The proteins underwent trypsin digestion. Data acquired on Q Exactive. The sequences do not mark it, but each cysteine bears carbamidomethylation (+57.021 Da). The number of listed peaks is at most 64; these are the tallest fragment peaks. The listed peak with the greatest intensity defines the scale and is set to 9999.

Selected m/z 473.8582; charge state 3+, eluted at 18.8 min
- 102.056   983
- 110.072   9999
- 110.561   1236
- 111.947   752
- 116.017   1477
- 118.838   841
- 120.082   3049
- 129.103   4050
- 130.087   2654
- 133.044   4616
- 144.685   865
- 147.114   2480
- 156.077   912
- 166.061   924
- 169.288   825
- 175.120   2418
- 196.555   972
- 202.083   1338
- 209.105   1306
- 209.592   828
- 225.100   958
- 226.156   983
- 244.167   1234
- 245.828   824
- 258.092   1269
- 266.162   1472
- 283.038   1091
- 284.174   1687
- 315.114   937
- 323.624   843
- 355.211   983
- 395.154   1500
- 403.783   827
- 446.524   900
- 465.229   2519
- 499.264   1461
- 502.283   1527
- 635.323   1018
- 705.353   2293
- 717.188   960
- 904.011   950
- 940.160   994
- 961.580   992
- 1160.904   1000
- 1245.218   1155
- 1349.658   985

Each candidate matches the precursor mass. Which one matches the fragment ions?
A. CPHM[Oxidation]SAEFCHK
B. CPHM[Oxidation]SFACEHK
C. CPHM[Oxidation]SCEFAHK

C, peptide CPHM[Oxidation]SCEFAHK. b and y ions matched in the spectrum: 5 for A, 5 for B and 7 for C.

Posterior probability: 99%
Fragment assignments: {"y(1)": 147.114, "y(2)": 284.174, "y(3)": 355.211, "y(4)": 502.283, "b(2)": 258.092, "b(3)": 395.154, "b(5)^2+": 315.114, "y(1)-H2O": 129.103, "y(1)-NH3": 130.087, "y(2)-H2O": 266.162, "a(1)": 133.044, "internal-AH": 209.105, "imm. E": 102.056, "imm. H": 110.072, "imm. F": 120.082}